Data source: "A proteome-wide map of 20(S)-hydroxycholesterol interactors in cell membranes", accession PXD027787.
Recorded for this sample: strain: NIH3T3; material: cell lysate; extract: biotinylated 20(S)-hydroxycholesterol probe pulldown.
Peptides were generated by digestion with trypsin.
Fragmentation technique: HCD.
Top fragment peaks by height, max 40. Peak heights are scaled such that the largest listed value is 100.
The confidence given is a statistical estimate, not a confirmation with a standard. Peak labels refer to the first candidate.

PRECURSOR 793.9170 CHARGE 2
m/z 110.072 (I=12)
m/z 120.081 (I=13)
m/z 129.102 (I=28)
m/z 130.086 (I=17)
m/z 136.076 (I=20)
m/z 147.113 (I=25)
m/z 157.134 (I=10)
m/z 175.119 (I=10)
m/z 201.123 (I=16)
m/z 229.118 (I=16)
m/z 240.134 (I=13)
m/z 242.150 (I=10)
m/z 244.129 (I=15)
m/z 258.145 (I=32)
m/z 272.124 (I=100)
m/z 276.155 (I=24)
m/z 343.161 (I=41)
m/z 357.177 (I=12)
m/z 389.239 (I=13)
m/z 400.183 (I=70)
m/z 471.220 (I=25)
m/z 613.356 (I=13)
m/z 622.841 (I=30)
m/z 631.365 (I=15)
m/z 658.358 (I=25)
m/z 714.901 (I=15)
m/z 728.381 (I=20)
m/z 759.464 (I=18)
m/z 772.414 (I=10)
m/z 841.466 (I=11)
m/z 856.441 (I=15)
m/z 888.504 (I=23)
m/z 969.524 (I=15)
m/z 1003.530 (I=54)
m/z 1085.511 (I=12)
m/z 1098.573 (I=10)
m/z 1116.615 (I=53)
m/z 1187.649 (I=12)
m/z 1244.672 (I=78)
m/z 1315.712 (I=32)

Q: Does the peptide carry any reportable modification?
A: The answer is yes: carbamylation on the N-terminus.

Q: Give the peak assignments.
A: y1 (147.113) | y2 (276.155) | y3 (389.239) | y5 (631.365) | y6 (759.464) | y7 (888.504) | y8 (1003.530) | y9 (1116.615) | y10 (1187.649) | y11 (1244.672) | y11^2+ (622.841) | y12 (1315.712) | y12^2+ (658.358) | y13^2+ (714.901) | b2 (272.124) | b3 (343.161) | b4 (400.183) | b5 (471.220) | b10 (1085.511) | y1-18 (129.102) | y1-17 (130.086) | y2-18 (258.145) | y5-18 (613.356) | a2 (244.129) | internal LD-28 (201.123) | internal LD (229.118) | internal LAG (242.150) | internal GALD (357.177)

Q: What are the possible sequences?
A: [Carbamyl]-DLAGALDEKELIEK
Confidence in the match: 0.90

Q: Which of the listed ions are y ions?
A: y1, y2, y3, y5, y6, y7, y8, y9, y10, y11, y12 and y13.

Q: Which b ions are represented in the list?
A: b2, b3, b4, b5 and b10.

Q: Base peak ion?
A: The ion b2 accounts for m/z 272.124: the first 2 residues (DL), charge 1+.